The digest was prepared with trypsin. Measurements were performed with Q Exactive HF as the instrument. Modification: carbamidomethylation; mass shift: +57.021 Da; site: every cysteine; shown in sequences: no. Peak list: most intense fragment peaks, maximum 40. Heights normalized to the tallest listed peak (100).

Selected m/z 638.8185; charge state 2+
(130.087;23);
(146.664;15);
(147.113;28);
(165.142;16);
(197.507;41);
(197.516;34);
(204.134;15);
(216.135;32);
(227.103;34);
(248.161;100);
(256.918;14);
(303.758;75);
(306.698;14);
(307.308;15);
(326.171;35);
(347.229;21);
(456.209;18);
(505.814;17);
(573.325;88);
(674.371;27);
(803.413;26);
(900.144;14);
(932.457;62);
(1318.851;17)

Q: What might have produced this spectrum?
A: ESKEETPEVTK
ID confidence: confident, 99%
Alternatives: none

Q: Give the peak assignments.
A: 130.087 (y1-NH3), 147.113 (y1), 216.135 (int(SK)), 227.103 (int(PE)), 248.161 (y2), 326.171 (int(PEV)), 347.229 (y3), 456.209 (b4-H2O), 573.325 (y5), 674.371 (y6), 803.413 (y7), 932.457 (y8)

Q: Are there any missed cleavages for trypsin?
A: It contains 1, located after K3.

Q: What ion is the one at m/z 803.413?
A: m/z 803.413 is assigned as y7, that is, the last 7 residues (ETPEVTK), charge 1+.

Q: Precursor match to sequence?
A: The computed m/z is 638.8170; the error is therefore +2.4 ppm.

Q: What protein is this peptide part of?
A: Microtubule associated protein 1B (MAP1B, A0A9L0TGU3), residues 560 to 570.